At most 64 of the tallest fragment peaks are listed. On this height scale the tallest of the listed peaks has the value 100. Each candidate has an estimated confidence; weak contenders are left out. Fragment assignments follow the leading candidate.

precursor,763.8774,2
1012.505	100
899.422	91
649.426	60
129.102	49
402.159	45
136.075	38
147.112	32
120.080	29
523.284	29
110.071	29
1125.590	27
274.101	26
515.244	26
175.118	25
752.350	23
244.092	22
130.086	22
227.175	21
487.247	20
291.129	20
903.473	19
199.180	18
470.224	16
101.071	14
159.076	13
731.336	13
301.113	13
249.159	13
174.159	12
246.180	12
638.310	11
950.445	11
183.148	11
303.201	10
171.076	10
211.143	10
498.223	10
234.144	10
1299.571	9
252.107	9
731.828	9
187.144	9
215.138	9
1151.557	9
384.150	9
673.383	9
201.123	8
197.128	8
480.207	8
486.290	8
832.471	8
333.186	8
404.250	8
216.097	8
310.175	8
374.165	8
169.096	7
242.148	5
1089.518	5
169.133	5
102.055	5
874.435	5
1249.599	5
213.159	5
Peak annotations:
m/z 101.071: imm. Q
m/z 120.080: imm. F
m/z 129.102: y1-H2O
m/z 130.086: y1-NH3
m/z 136.075: imm. Y
m/z 147.112: y1
m/z 159.076: b2
m/z 199.180: int II-CO
m/z 216.097: int DQ-CO
m/z 227.175: int II
m/z 242.148: int QI
m/z 244.092: int DQ
m/z 246.180: y2
m/z 274.101: b3
m/z 301.113: int GDQ
m/z 303.201: y3
m/z 374.165: a4
m/z 384.150: b4-H2O
m/z 402.159: b4
m/z 487.247: a5
m/z 515.244: b5
m/z 523.284: y5
m/z 638.310: y6
m/z 752.350: y7
m/z 899.422: y8
m/z 1012.505: y9
m/z 1125.590: y10
Match: TGDQIIFNDGYGVK, 99%
Modifications: none
Formula: C68H103N17O23
Calculated monoisotopic mass: 1525.7413 Da
Matched intensity: 63%
Cleavages seen: 11 of 13
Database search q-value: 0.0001
Protein: Co-chaperonin GroES 2 (groES2, Q9KLC7)
Location: 61-74
Organism: Vibrio cholerae
Precursor neutral mass: 1525.740 Da

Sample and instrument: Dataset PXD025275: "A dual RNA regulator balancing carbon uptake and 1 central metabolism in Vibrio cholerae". Taxon: Vibrio cholerae O1 biovar El Tor str. N16961. The sample: material: cell lysate immunoprecipitate; genotype: wild type with empty vector control; treatment: anti-FLAG pull-down; medium: LB; time: mid-log phase. Digested with trypsin. Instrument: Q Exactive Plus, HCD.